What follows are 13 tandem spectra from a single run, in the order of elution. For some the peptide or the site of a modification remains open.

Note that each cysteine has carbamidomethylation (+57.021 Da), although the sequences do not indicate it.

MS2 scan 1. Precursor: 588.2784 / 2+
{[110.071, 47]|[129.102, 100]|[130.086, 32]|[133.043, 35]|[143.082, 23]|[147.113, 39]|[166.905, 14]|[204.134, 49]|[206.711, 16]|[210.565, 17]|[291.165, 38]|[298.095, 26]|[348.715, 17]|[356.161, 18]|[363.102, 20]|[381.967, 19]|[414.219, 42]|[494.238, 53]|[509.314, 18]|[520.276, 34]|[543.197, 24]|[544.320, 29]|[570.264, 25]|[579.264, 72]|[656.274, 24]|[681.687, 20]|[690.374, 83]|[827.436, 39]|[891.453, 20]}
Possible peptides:
- STCHGISAASGK, probability 0.80
- STCHGISSAAGK, probability 0.15
The fragments do not clearly separate these candidates.
Assigned peaks for the first candidate:
| m/z | ion |
|---|---|
| 129.102 | y1-H2O |
| 690.374 | y8 |
| 579.264 | p-H2O^2 |
| 494.238 | y10^2 |
| 204.134 | y2 |
| 110.071 | immonium H |
| 414.219 | y9^2 |
| 147.113 | y1 |
| 827.436 | y9 |
| 291.165 | y3 |
| 133.043 | immonium C(cam) |
| 520.276 | y6 |
| 130.086 | y1-NH3 |
| 298.095 | int CH |
| 543.197 | b5 |
| 656.274 | b6 |
| 143.082 | int AA |

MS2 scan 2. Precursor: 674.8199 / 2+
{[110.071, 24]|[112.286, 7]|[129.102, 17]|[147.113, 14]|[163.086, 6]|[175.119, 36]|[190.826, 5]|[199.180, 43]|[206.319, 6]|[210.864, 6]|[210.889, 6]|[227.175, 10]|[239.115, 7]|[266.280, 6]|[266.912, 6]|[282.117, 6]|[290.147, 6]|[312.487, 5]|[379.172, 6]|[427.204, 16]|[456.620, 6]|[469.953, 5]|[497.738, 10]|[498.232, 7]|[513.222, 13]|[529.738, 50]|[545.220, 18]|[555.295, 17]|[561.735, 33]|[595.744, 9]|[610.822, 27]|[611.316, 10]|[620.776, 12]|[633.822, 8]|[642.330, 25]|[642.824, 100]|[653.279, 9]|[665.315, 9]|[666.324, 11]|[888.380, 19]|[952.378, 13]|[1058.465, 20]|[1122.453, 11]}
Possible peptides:
- LISM[Oxidation]AM[Oxidation]DKHDR, probability 0.70
- other, probability 0.30
Assigned peaks:
| m/z | ion |
|---|---|
| 642.824 | p-CH4SO^2 |
| 529.738 | y9-CH4SO^2 |
| 199.180 | a2 |
| 175.119 | y1 |
| 561.735 | y9^2 |
| 110.071 | immonium H |
| 1058.465 | y9-CH4SO |
| 555.295 | y4 |
| 427.204 | y3 |
| 227.175 | b2 |
| 290.147 | y2 |

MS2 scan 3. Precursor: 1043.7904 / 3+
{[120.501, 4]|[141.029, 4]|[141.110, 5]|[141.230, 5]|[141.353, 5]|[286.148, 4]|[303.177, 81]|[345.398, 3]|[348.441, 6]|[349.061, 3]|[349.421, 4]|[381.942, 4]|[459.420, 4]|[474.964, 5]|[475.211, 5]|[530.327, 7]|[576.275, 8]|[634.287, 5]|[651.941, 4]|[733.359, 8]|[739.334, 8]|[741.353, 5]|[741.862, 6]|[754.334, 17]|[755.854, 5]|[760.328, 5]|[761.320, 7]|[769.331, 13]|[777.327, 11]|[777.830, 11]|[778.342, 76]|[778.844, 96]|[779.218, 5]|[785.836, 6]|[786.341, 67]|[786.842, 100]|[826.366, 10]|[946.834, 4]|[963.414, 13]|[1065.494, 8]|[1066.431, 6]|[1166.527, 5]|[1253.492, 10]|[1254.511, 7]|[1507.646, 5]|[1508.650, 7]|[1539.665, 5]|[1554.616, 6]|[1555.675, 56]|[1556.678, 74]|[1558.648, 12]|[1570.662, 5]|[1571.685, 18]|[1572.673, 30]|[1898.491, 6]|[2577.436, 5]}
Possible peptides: none found

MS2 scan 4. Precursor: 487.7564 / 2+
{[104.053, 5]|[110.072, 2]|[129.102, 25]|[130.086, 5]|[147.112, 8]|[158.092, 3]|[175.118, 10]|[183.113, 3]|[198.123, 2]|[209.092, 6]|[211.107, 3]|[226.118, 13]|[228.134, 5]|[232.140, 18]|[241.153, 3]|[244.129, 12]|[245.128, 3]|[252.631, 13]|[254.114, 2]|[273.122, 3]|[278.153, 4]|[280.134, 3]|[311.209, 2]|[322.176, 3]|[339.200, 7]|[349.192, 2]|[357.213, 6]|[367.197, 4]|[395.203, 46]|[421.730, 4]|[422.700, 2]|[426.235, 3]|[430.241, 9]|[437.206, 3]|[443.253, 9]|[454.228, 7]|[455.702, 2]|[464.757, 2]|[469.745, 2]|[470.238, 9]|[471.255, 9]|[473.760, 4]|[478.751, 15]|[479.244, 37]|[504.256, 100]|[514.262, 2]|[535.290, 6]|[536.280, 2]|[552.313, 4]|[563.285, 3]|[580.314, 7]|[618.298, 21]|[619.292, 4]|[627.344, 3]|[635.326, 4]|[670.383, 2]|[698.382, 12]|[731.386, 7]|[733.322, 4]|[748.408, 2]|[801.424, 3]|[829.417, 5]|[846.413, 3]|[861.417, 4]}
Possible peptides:
- KDLQEWR, probability 0.30
- other, probability 0.70
Assigned peaks:
| m/z | ion |
|---|---|
| 479.244 | p-NH3^2 |
| 618.298 | y4 |
| 478.751 | p-H2O^2 |
| 226.118 | b2-H2O |
| 244.129 | b2 |
| 175.118 | y1 |
| 339.200 | b3-H2O |
| 731.386 | y5 |
| 357.213 | b3 |
| 846.413 | y6 |
| 158.092 | y1-NH3 |
Likely also present: RVEELAMK [z=2] - y1 147.112, y2 278.153, y3 349.192, b4 514.262, b5 627.344, b6 698.382, b7 829.417

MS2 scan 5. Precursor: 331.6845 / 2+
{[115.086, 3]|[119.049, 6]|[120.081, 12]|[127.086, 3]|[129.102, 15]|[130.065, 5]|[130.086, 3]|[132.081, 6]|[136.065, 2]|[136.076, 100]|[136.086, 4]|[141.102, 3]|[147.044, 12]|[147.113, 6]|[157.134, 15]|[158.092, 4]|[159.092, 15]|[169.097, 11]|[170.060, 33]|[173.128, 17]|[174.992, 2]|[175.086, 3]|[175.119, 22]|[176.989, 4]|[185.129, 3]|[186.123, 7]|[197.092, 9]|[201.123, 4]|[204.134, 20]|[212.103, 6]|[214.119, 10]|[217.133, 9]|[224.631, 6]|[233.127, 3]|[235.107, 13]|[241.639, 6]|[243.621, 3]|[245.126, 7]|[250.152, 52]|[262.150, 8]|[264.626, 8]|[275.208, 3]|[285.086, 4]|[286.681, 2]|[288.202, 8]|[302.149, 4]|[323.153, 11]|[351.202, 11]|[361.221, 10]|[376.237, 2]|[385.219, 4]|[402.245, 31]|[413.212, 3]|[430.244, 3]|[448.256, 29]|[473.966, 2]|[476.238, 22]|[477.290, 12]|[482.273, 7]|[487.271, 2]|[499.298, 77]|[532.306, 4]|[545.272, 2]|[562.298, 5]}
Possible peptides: unknown

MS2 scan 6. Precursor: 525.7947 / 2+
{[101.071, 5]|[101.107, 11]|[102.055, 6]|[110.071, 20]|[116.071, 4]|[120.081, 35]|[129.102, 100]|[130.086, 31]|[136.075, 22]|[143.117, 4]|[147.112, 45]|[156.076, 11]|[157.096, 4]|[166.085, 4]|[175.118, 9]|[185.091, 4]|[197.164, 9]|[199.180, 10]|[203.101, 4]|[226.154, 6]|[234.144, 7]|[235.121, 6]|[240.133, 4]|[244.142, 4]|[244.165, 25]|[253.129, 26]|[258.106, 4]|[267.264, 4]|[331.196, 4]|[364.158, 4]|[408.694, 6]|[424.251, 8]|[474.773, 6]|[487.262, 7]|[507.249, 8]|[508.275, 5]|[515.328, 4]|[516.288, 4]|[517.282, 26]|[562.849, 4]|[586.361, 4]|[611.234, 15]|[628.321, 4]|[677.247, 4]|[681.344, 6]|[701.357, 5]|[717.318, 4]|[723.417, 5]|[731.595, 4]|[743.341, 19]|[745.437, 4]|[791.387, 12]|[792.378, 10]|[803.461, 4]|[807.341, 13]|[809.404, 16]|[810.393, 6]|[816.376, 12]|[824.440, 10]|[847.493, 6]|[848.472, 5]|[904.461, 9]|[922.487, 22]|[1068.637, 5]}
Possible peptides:
- KIQEEYLK, probability 0.95
Assigned peaks:
| m/z | ion |
|---|---|
| 129.102 | y1-H2O |
| 147.112 | y1 |
| 130.086 | y1-NH3 |
| 517.282 | p-NH3^2 |
| 136.075 | immonium Y |
| 922.487 | y7 |
| 809.404 | y6 |
| 791.387 | b6 |
| 101.107 | a1 |
| 792.378 | y6-NH3 |
| 904.461 | b7 |
| 681.344 | y5 |
| 102.055 | immonium E |
| 101.071 | immonium Q |
| 628.321 | b5 |

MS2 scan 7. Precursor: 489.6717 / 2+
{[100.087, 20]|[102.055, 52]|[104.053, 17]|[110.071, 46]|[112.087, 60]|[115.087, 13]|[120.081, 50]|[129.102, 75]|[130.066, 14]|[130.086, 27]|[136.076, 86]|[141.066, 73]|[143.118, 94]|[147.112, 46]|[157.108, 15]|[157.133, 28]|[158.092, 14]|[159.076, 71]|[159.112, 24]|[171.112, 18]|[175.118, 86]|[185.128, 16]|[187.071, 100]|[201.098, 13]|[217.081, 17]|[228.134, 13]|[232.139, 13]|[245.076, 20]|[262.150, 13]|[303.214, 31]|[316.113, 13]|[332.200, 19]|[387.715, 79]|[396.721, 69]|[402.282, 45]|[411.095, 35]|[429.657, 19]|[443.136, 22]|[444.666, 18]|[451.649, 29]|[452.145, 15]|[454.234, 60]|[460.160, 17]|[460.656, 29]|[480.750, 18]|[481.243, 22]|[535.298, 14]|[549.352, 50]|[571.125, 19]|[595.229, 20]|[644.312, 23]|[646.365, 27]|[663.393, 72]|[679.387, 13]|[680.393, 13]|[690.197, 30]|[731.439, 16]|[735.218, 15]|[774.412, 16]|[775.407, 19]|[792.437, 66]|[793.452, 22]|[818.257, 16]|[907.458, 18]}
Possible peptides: no confident match

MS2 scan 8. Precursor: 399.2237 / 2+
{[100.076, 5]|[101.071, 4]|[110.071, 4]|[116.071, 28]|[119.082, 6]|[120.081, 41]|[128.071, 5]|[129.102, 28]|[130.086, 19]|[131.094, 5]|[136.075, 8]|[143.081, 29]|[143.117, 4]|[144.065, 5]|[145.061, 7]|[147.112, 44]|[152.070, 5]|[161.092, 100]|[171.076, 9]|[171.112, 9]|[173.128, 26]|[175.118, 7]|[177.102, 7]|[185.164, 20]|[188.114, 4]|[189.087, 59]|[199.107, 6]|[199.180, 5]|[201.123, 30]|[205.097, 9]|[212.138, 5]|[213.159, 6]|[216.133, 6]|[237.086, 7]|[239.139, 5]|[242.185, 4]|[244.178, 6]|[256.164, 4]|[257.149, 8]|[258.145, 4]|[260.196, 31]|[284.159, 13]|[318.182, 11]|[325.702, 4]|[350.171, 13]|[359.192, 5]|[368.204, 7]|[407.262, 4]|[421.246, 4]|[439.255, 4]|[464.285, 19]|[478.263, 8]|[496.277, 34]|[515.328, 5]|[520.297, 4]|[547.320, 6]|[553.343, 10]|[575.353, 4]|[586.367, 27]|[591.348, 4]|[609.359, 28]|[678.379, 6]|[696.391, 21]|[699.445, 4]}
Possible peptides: unassigned

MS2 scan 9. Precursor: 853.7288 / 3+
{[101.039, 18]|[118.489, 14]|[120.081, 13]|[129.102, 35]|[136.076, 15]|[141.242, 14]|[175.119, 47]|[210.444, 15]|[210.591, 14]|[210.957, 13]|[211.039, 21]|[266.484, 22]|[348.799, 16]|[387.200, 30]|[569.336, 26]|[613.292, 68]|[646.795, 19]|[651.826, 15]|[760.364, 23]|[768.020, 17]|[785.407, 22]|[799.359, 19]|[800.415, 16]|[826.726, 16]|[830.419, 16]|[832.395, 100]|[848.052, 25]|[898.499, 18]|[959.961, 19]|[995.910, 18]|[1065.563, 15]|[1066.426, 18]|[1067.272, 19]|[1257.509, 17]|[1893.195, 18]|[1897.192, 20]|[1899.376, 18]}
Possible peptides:
- RIIADSEIM[Oxidation]KEDDNNWPEPDR, probability 0.90
Assigned peaks:
| m/z | ion |
|---|---|
| 832.395 | p-CH4SO^3 |
| 613.292 | y5 |
| 175.119 | y1 |
| 387.200 | y3 |
| 569.336 | b5 |
| 848.052 | p-NH3^3 |
| 785.407 | b7 |
| 799.359 | y6 |
| 995.910 | y16^2 |
| 898.499 | b8 |
| 1257.509 | y10 |

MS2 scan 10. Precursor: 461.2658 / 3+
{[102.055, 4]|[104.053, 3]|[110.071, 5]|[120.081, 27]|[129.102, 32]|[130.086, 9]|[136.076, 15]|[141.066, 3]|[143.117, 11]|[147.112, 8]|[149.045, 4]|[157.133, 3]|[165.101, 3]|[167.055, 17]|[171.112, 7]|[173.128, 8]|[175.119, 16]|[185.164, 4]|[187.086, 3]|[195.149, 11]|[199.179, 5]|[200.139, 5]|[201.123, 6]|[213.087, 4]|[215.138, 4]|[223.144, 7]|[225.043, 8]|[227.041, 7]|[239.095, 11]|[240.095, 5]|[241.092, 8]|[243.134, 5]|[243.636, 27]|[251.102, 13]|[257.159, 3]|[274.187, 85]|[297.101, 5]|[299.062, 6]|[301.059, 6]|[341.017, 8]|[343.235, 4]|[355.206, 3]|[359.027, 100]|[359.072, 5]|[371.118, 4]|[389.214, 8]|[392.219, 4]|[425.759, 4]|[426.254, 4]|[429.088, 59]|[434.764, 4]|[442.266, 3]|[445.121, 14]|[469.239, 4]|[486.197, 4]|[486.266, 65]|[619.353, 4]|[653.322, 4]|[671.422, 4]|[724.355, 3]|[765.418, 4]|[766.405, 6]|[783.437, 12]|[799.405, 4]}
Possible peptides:
- AKIEIGNGLPDVR, probability 0.95
Assigned peaks:
| m/z | ion |
|---|---|
| 274.187 | y2 |
| 486.266 | y4 |
| 243.636 | y4^2 |
| 175.119 | y1 |
| 783.437 | b8 |
| 389.214 | y3 |
| 766.405 | b8-NH3 |
| 200.139 | b2 |
| 765.418 | b8-H2O |
| 102.055 | immonium E |
| 392.219 | b8^2 |
| 469.239 | y4-NH3 |
| 257.159 | y2-NH3 |
| 442.266 | b4 |

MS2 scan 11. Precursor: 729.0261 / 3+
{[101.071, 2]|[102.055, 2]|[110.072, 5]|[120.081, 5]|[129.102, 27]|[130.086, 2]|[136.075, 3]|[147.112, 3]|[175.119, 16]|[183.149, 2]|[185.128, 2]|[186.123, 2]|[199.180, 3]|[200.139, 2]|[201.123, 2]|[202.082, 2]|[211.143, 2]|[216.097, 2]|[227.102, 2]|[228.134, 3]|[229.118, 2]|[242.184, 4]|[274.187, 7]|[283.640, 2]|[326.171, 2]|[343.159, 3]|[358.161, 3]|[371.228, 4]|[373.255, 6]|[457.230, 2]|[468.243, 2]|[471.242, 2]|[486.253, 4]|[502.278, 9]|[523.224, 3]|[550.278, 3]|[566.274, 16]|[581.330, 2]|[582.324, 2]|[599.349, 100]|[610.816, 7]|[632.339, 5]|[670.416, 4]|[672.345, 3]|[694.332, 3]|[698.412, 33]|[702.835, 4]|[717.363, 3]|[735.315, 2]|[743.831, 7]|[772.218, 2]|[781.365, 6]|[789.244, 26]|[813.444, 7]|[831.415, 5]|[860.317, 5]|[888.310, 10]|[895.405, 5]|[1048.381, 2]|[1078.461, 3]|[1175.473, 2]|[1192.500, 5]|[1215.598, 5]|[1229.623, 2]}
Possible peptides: not identified

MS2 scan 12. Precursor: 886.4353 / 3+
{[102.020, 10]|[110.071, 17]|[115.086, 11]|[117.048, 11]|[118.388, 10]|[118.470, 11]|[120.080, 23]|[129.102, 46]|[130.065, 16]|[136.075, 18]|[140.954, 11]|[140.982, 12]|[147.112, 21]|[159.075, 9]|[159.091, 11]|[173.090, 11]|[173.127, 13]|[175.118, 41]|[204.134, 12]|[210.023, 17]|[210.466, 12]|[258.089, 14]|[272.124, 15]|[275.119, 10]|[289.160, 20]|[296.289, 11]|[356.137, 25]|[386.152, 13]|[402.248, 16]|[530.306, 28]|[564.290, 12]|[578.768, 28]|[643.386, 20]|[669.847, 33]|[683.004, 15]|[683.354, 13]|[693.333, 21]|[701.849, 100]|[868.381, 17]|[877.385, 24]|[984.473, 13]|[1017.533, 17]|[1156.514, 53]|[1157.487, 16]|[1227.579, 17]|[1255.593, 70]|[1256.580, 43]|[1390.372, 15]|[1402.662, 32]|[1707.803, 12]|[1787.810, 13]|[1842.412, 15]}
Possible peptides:
- IPEHYSGTVGDVPCQQM[Oxidation]VIQLNR, probability 0.90
Assigned peaks:
| m/z | ion |
|---|---|
| 701.849 | y11^2 |
| 1255.593 | b12 |
| 1156.514 | b11 |
| 175.118 | y1 |
| 669.847 | y11-CH4SO^2 |
| 578.768 | b11^2 |
| 530.306 | y4 |
| 693.333 | y11-NH3^2 |
| 289.160 | y2 |
| 643.386 | y5 |
| 136.075 | immonium Y |
| 110.071 | immonium H |
| 1017.533 | y8 |
| 402.248 | y3 |
| 272.124 | int VGD |
| 258.089 | int PC |
| 984.473 | b9 |
| 159.075 | int GT |

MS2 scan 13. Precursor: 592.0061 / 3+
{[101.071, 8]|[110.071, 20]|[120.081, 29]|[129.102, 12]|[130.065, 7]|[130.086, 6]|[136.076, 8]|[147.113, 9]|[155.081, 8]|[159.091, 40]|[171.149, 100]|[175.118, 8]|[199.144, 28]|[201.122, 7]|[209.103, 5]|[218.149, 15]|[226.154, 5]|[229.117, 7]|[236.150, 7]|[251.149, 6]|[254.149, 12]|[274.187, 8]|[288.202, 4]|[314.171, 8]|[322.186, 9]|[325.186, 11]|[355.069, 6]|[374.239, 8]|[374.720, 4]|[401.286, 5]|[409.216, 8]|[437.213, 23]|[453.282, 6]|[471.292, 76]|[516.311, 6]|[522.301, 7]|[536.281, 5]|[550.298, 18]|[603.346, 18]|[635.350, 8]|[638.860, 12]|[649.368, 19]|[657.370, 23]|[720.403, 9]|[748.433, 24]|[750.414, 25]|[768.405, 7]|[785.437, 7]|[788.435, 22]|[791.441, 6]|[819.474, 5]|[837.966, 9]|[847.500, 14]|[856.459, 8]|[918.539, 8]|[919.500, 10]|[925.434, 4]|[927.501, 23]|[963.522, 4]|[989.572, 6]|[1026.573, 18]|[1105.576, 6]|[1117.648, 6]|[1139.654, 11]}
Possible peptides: unknown
Some peaks fit a peptide that may have been co-isolated: GPGAGAEVTAGGVFSDLLR [z=3] - b2 155.081, y1 175.118, y2 288.202, y3 401.286, y4 516.311, y5 603.346, y6 750.414, b12 925.434, y9 963.522

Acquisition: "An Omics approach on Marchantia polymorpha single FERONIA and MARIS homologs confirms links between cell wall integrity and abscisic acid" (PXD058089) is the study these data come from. Origin (species): Marchantia polymorpha. Experimental condition: run type: fraction series; material: thallus with rhizoids; pooled conditions: Tak-1, Tak-2, Mpfer-1, Mpmri-1; extract: strong cation exchange fractionation; fraction: SCX fraction 8. enzyme=trypsin. MS instrument: Q Exactive Plus | fragmentation: HCD.